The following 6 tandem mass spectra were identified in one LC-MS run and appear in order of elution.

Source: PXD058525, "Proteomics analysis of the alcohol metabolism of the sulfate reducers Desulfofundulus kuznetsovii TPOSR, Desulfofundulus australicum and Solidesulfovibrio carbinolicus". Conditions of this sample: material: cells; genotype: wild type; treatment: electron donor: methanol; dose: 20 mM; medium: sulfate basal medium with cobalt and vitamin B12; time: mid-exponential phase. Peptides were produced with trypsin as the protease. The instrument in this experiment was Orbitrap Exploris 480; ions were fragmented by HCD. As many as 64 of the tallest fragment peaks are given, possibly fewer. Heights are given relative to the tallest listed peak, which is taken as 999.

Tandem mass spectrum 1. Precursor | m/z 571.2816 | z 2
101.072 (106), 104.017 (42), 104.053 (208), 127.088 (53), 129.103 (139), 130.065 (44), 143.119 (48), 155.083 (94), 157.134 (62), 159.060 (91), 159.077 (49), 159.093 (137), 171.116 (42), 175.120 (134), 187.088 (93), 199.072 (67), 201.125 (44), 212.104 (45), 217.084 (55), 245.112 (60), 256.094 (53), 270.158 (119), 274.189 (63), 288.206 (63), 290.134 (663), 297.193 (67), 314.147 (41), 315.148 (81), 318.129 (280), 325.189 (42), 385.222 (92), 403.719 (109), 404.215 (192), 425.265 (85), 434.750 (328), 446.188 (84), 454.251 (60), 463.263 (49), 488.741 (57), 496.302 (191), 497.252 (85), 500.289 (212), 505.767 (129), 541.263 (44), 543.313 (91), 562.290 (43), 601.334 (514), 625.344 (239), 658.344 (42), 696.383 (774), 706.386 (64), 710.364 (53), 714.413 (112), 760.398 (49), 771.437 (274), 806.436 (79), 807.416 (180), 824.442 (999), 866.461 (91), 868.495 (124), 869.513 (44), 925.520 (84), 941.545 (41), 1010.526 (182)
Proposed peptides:
1) MWQAEAHIR [90%]
Annotated peaks: y1 (175.12), y2 (288.21), y3 (425.27), y4 (496.30), y5 (625.34), y6 (696.38), y7 (824.44), y8 (1010.53), y8 2+ (505.77), b2 (318.13), b3 (446.19), y7-H2O (806.44), y7-NH3 (807.42), y7-H2O 2+ (403.72), y7-NH3 2+ (404.22), y8-NH3 2+ (497.25), a2 (290.13), internal WQ (315.15), imm. Q (101.07), imm. M (104.05), imm. W (159.09)

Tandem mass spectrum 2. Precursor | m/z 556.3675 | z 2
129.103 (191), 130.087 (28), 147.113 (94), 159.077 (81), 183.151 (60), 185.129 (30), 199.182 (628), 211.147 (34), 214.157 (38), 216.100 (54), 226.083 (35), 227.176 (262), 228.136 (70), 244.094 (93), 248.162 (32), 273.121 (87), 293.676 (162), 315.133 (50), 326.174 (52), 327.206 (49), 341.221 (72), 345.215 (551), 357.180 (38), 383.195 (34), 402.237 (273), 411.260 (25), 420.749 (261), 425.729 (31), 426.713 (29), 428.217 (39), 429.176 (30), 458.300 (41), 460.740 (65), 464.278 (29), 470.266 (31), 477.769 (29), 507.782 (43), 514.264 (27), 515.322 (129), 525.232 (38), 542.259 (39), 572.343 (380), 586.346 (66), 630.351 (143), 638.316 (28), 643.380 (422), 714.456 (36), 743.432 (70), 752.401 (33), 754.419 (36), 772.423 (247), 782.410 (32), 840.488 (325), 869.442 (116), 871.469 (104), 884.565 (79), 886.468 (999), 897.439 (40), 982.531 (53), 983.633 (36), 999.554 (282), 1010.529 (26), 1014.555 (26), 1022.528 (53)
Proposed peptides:
1) KVGIIGVAQVK [90%]
Annotated peaks: y1 (147.11), y7 (714.46), y9 (884.57), y10 (983.63), y1-H2O (129.10), y1-NH3 (130.09), b2-NH3 (211.15)
Another precursor seems to contribute: TGNPIDIPASK (2+, m/z 556.80): b2 (159.08), b3 (273.12), y4 (402.24), y5 (515.32), y7 (743.43), y8 (840.49)

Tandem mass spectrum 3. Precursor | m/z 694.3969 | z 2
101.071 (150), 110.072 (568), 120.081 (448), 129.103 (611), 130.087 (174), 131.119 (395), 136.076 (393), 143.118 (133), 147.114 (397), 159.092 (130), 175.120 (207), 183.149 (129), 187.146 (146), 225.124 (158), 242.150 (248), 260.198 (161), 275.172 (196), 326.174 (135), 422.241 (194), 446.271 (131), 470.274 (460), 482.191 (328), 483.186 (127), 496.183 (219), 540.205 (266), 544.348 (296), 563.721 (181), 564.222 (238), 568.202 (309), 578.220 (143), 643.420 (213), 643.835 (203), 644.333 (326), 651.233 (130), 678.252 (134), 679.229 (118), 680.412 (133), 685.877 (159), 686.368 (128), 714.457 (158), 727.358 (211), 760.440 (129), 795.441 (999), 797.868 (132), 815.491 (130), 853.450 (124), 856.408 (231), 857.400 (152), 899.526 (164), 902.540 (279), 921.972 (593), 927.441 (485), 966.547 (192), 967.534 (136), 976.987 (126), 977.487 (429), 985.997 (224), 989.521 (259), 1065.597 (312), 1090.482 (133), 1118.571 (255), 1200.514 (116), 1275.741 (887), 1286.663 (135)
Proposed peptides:
1) RLPGVGDASIFGAK [90%]
Annotated peaks: y1 (147.11), y3 (275.17), y4 (422.24), y12 (1118.57), b9 (853.45), b10 (966.55), y1-H2O (129.10), y1-NH3 (130.09), precursor-NH3 2+ (685.88), imm. F (120.08)
Another precursor seems to contribute: IQDEEGHPLYSTAVGQVLK (3+, m/z 695.36): b2 (242.15), y2 (260.20), y5 (544.35), y6 (643.42), y7 (714.46), y10 (1065.60), y12 (1275.74)

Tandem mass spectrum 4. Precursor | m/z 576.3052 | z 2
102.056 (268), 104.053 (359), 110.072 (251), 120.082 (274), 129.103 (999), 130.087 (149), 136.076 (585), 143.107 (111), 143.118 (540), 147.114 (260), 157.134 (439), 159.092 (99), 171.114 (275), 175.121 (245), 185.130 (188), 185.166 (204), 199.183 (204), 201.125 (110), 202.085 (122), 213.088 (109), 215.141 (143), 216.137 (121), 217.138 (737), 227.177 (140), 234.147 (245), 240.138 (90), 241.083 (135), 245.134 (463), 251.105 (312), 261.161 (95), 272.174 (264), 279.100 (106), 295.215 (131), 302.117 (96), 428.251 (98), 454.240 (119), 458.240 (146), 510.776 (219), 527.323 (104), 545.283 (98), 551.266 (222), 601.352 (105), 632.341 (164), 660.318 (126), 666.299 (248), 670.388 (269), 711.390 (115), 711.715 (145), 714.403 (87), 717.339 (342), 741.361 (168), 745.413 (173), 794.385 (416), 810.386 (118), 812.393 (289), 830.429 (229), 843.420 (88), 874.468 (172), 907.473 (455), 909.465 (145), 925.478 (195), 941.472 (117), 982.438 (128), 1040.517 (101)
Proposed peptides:
1) MLIKDWMSK [99%]
Annotated peaks: y1 (147.11), y2 (234.15), y4 (551.27), y5 (666.30), y6 (794.39), y7 (907.47), y7 2+ (454.24), y8 2+ (510.78), b2 (245.13), y1-H2O (129.10), y1-NH3 (130.09), y2-H2O (216.14), a2 (217.14), imm. M (104.05), imm. W (159.09)

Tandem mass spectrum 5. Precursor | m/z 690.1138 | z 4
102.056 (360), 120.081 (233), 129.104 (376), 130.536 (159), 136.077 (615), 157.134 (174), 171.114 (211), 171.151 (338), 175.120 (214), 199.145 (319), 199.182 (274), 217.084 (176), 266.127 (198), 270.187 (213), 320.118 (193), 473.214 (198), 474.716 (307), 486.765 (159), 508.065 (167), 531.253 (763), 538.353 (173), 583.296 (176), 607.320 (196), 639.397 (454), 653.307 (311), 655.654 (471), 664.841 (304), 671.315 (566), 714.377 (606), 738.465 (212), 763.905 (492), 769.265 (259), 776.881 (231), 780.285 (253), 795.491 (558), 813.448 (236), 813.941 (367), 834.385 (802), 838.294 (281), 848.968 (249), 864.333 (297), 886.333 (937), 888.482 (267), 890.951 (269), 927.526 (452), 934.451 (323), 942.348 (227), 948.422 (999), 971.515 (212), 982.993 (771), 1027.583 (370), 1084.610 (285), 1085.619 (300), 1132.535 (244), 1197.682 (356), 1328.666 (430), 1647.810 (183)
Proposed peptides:
1) RGDGSPTYNLAVVVDDATMGVTHIIR [99%]
Annotated peaks: y1 (175.12), y4 (538.35), y5 (639.40), y6 (738.47), y7 (795.49), y9 (1027.58), y11 2+ (607.32), y12 (1328.67), y12 2+ (664.84), y13 2+ (714.38), y14 2+ (763.91), y15 2+ (813.45), y16 2+ (848.97), b5 (473.21), b7 (671.32), b8 (834.39), b9 (948.42), b9 2+ (474.72), b10 2+ (531.25), b11 (1132.54), b7-H2O (653.31), internal AV (171.11), internal VV-CO (171.15), internal VV (199.15), imm. Y (136.08)

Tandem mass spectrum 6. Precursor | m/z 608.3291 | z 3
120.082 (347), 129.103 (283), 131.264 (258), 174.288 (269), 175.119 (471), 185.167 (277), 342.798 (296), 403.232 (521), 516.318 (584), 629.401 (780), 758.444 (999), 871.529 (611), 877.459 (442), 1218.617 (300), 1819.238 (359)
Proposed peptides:
1) EGM[Oxidation]KLDYVIEILLDR [90%]
Annotated peaks: y1 (175.12), y3 (403.23), y4 (516.32), y5 (629.40), y6 (758.44), y7 (871.53)